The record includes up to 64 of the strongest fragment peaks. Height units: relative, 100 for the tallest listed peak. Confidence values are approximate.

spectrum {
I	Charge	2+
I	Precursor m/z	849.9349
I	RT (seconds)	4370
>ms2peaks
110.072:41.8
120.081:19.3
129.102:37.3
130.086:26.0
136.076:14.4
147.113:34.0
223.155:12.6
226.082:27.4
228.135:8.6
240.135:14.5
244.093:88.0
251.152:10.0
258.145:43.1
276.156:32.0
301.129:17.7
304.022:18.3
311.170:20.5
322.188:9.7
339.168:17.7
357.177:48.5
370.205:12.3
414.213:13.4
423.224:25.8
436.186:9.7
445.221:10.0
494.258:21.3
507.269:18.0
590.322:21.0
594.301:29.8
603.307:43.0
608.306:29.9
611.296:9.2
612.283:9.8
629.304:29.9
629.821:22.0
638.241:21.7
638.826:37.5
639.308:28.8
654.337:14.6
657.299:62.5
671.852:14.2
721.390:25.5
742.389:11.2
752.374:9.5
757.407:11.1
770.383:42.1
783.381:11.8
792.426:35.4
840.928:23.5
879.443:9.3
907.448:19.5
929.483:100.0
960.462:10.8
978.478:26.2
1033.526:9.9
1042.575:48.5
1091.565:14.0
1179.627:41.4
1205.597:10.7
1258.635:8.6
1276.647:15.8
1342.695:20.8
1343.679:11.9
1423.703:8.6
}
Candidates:
- ENIYHIHALNAFEK | 99%
Mods: none | Formula: C78H115N21O22 | Calculated monoisotopic mass: 1697.8526 Da | Protein: Fungal lipase-like domain-containing protein (HCBAA847_1585, A0AAI8MNK8) | Organism: Helicobacter cinaedi | Precursor neutral mass: 1697.855 Da | Order not shown by the fragments: E1-N2
Identified fragments: y8 (929.483); b2 (244.093); b5 (657.299); b3 (357.177); y9 (1042.575); y2-H2O (258.145); b10++ (603.307); b6 (770.383); imm(H) (110.072); y10 (1179.627); b11++ (638.826); y1-H2O (129.102); y7 (792.426); y1 (147.113); y2 (276.156); a5 (629.304); y5 (608.306); b10-H2O++ (594.301); b2-H2O (226.082); b8 (978.478); y1-NH3 (130.086); y3 (423.224); y6 (721.390); precursor-H2O++ (840.928); b11-H2O++ (629.821); y4 (494.258); y10++ (590.322); y11 (1342.695); b7 (907.448); imm(F) (120.081); internal YH (301.129); b3-H2O (339.168); b11 (1276.647); imm(Y) (136.076); y11++ (671.852); b9 (1091.565); internal IYH (414.213); internal HI-CO (223.155); a6 (742.389); b8-H2O (960.462); b10 (1205.597); internal HI (251.152); b7-H2O++ (445.221); internal IHA (322.188); b6-H2O (752.374); a7 (879.443); internal NI (228.135); b12 (1423.703); b11-H2O (1258.635)

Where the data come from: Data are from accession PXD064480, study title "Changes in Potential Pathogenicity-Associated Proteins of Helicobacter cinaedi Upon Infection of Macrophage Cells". Species: Helicobacter cinaedi CCUG 18818 = ATCC BAA-847. Recorded for this sample: strain: ATCC BAA-847. Enzyme used for proteolysis: trypsin. Data were collected on Q Exactive HF.